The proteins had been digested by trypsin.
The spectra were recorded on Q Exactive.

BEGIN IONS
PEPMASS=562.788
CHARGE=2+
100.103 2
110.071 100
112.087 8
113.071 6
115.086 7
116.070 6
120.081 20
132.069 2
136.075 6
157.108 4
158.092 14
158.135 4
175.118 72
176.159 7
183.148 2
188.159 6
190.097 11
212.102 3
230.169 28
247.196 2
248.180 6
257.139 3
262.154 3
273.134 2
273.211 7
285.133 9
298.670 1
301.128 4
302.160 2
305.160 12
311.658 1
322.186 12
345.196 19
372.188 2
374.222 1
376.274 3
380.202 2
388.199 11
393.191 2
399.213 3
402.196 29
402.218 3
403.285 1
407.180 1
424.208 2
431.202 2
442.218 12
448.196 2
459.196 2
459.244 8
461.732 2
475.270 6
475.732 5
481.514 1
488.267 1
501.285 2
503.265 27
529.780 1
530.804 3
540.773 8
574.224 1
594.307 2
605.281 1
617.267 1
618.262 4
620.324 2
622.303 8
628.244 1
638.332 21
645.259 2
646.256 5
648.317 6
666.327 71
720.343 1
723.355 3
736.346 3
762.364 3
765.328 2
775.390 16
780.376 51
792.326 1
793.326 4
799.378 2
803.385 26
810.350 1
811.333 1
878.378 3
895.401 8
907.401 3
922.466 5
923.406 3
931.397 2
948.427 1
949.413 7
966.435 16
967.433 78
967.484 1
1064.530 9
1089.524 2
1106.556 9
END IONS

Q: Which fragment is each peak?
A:
175.118	y1 +R
322.186	y2 +F
459.244	y3 +H
622.303	y4 +Y
311.658	y4^2
723.355	y5 +T
780.376	y6 +G
345.196	b1 +(tmt)-D
402.218	b2 +G
503.265	b3 +T
666.327	b4 +Y
803.385	b5 +H
402.196	b5^2
475.732	b6^2 +F
157.108	y1-H2O
158.092	y1-NH3
305.160	y2-NH3
442.218	y3-NH3
605.281	y4-NH3
762.364	y6-H2O
648.317	b4-H2O
393.191	b5-H2O^2
374.222	a2
475.270	a3
638.332	a4
775.390	a5
257.139	internal HF-CO
273.134	internal YH-CO
285.133	internal HF
301.128	internal YH
448.196	internal YHF
459.196	internal GTYH
110.071	imm H
112.087	imm R-NH3
120.081	imm F
136.075	imm Y
230.169	cleaved tag

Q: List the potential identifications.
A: (tmt)-DGTYHFR (0.99)

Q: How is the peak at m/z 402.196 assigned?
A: m/z 402.196, ion b5^2, the first 5 residues (DGTYH), charge 2+.

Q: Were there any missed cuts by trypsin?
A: It has none.

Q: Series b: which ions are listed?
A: b1, b2, b3, b4, b5 and b6.